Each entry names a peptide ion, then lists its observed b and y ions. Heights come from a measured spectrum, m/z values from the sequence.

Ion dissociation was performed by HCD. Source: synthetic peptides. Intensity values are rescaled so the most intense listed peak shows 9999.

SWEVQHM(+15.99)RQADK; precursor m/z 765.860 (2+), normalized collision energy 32
147.113(630) y1
262.140(1452) y2
274.119(9691) b2
403.161(9999) b3
502.230(2754) b4
564.783(1155) y9²⁺
617.337(1837) y5
629.304(1981) y10²⁺
692.807(4597) b11²⁺
722.344(1054) y11²⁺
764.372(1103) y6
767.347(1710) b6
901.431(3410) y7
1029.489(2201) y8

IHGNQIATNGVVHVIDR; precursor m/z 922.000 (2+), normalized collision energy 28
175.119(3786) y1
251.150(6625) b2
290.146(1218) y2
308.172(1927) b3
403.230(2700) y3
422.215(1538) b4
502.298(1853) y4
550.273(4306) b5
590.825(217) y11²⁺
639.357(3574) y5
647.367(181) y12²⁺
663.357(4482) b6
671.355(300) b13²⁺
720.889(287) b14²⁺
734.394(2003) b7
738.426(2365) y6
768.418(333) y14²⁺
796.929(5585) y15²⁺
835.442(854) b8
837.494(526) y7
865.458(9999) y16²⁺
894.516(2308) y8
949.485(868) b9
1006.506(626) b10
1008.559(2025) y9
1105.575(1006) b11
1109.606(3950) y10
1180.643(8251) y11
1204.643(1243) b12
1293.727(3078) y12
1341.702(872) b13
1421.786(1069) y13
1440.771(740) b14
1535.829(933) y14
1553.855(231) b15
1592.850(3769) y15
1668.882(674) b16

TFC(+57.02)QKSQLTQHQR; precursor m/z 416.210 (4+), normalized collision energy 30
175.119(5302) y1
220.622(2739) y3²⁺
249.123(1236) b2
303.178(4194) y2
335.175(2964) y5²⁺
391.717(991) y6²⁺
440.236(9999) y3
471.905(7782) y11³⁺
499.262(4519) y8²⁺
520.928(1402) y12³⁺
563.310(5580) y9²⁺
568.295(7856) y4
669.343(8852) y5
707.354(3320) y11²⁺
782.427(4184) y6
997.517(1612) y8

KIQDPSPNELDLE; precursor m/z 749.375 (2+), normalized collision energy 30
148.060(5722) y1
242.186(1019) b2
261.145(9999) y2
370.245(4755) b3
376.171(1218) y3
383.708(120) b7²⁺
440.730(474) b8²⁺
485.272(7704) b4
489.255(673) y4
505.251(4963) b9²⁺
561.793(986) b10²⁺
582.325(490) b5
618.298(144) y5
619.307(2690) b11²⁺
669.357(7050) b6
675.849(1083) b12²⁺
732.341(115) y6
766.409(356) b7
829.394(1617) y7
880.452(2109) b8
916.426(131) y8
1009.495(4553) b9
1013.479(831) y9
1122.579(2749) b10
1128.505(324) y10
1237.606(8827) b11
1350.690(393) b12

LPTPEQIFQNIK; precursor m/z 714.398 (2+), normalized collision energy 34
147.113(3252) y1
211.144(6474) b2
260.197(1819) y2
312.192(3093) b3
374.240(1925) y3
502.298(1733) y4
510.280(208) y8²⁺
538.287(462) b5
558.806(7226) y9²⁺
609.330(1220) y10²⁺
649.367(5644) y5
657.856(884) y11²⁺
666.346(1269) b6
762.451(2434) y6
779.430(1315) b7
890.509(3056) y7
926.498(684) b8
1019.552(2098) y8
1054.557(759) b9
1116.605(9999) y9
1168.600(881) b10
1217.652(2488) y10
1314.705(548) y11

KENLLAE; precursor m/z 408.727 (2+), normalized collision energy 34
148.060(9999) y1
219.098(4431) y2
243.140(85) b4²⁺
258.145(630) b2
332.182(59) y3
372.188(969) b3
485.272(3352) b4
598.356(1539) b5
669.393(534) b6
688.351(58) y6

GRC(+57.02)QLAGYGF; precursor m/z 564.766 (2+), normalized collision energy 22
166.086(9999) y1
223.108(4235) y2
453.716(1135) b8²⁺
482.227(2761) b9²⁺
502.219(551) b4
536.256(776) y9²⁺
615.303(1282) b5
686.340(2607) b6
743.362(1670) b7
906.425(3713) b8
963.447(4514) b9

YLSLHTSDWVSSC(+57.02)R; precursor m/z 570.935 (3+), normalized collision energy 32
175.119(445) y1
211.594(50) y3²⁺
255.110(240) y4²⁺
277.155(653) b2
304.645(114) y5²⁺
335.150(342) y2
364.187(108) b3
397.684(34) y6²⁺
422.182(1277) y3
459.222(50) b8²⁺
509.214(9999) y4
601.796(31) b10²⁺
608.282(2396) y5
614.330(303) b5
617.767(1573) y10²⁺
674.309(118) y11²⁺
715.377(226) b6
717.825(1047) y12²⁺
774.367(443) y13²⁺
794.361(820) y6
802.409(78) b7
909.388(303) y7
917.436(1473) b8
996.420(713) y8
1097.468(1074) y9
1103.516(933) b9
1202.584(27) b10
1234.527(142) y10

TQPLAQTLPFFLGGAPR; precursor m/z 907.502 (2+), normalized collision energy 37
175.119(220) y1
230.114(2783) b2
272.172(817) y2
327.166(391) b3
343.209(282) y3
400.230(294) y4
440.250(198) b4
457.252(1020) y5
481.266(89) y9²⁺
511.287(742) b5
570.336(556) y6
639.346(34) b6
717.404(536) y7
853.478(31) b8
864.473(451) y8
961.525(9999) y9
1074.609(2069) y10
1175.657(2754) y11
1303.716(2001) y12
1374.753(2553) y13
1487.837(485) y14
1584.890(1572) y15

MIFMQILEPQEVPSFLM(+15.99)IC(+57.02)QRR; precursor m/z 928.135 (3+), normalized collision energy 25
175.119(444) y1
245.132(2676) b2
392.200(3733) b3
523.241(856) b4
651.299(2052) b5
662.337(403) y10²⁺
764.383(2424) b6
877.467(612) b7
888.948(9999) y14²⁺
953.469(4045) y15²⁺
1006.510(1145) b8
1010.011(7651) y16²⁺
1066.553(3191) y17²⁺
1130.583(1787) y18²⁺
1196.103(730) y19²⁺

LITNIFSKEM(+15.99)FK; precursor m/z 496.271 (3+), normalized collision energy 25
147.113(78) y1
227.175(909) b2
294.181(68) y2
328.223(43) b3
349.681(11) y5²⁺
393.197(45) y6²⁺
441.217(70) y3
442.266(62) b4
466.731(128) y7²⁺
523.273(316) y8²⁺
555.350(34) b5
570.259(122) y4
580.294(478) y9²⁺
630.818(9999) y10²⁺
670.850(9) b11²⁺
687.360(1858) y11²⁺
698.354(91) y5
785.386(341) y6
932.455(557) y7
1045.539(131) y8
1159.582(23) y9

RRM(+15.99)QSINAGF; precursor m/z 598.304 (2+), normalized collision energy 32
166.086(9691) y1
223.108(9999) y2
294.145(3413) y3
313.210(2114) b2
338.171(1786) b5²⁺
394.713(1030) b6²⁺
408.188(2878) y4
451.735(5317) b7²⁺
460.245(695) b3
487.253(3674) b8²⁺
515.764(6015) b9²⁺
521.272(467) y5
588.303(774) b4
608.304(615) y6
736.362(408) y7
788.420(380) b6
902.463(302) b7

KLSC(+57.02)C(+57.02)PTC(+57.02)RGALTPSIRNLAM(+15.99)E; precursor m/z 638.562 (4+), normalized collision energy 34
148.060(9999) y1
242.186(1425) b2
295.096(3222) y2
329.218(391) b3
366.133(426) y3
502.572(410) b13³⁺
523.769(467) y9²⁺
574.292(345) y10²⁺
582.260(660) b9²⁺
610.770(344) b10²⁺
630.834(315) y11²⁺
646.289(1532) b11²⁺
653.662(551) b17³⁺
691.677(2621) b18³⁺
702.831(2090) b12²⁺
729.371(3614) b19³⁺
749.361(975) y6
753.050(7101) b20³⁺
802.062(1432) b21³⁺
845.397(482) b15²⁺
862.445(371) y7